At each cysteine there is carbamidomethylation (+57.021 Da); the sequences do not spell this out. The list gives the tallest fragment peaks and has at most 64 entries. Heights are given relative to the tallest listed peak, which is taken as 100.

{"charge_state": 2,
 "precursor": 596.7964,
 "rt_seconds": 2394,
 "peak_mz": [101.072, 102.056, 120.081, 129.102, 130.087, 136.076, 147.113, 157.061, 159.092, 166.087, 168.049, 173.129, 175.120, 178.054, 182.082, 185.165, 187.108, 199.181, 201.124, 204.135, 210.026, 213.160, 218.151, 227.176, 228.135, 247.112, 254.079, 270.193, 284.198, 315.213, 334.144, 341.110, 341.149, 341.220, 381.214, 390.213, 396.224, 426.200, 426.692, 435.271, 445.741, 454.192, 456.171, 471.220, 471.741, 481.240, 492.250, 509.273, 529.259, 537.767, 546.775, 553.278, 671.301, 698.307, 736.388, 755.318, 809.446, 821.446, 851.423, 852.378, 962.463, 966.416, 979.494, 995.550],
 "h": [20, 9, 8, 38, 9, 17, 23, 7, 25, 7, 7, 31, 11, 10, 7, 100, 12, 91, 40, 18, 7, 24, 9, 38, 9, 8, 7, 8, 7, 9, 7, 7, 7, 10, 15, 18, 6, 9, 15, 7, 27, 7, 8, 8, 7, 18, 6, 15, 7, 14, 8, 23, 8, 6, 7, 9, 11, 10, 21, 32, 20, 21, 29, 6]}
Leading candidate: IINPGADDSKY - 99%
Modified residues: none
Monoisotopic mass: 1191.5772 Da
Error: +0.9 ppm
Matched intensity: 25%
Bond coverage: 5 of 10
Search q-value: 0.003
Precursor neutral mass: 1191.578 Da
Specificity: one end was not made by the enzyme
Annotation:
y1	182.082
y6	698.307
y7	755.318
y8	852.378
y8(2+)	426.692
y9	966.416
b2	227.176
b3	341.220
a2	199.181
int. PGAD	341.149
int. PGADD	456.171
imm Y	136.076

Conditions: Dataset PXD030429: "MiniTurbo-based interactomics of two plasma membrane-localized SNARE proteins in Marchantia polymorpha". The sample derives from Marchantia polymorpha. Protease for the digest: trypsin. Instrument used: Q Exactive. Fragmentation used: HCD.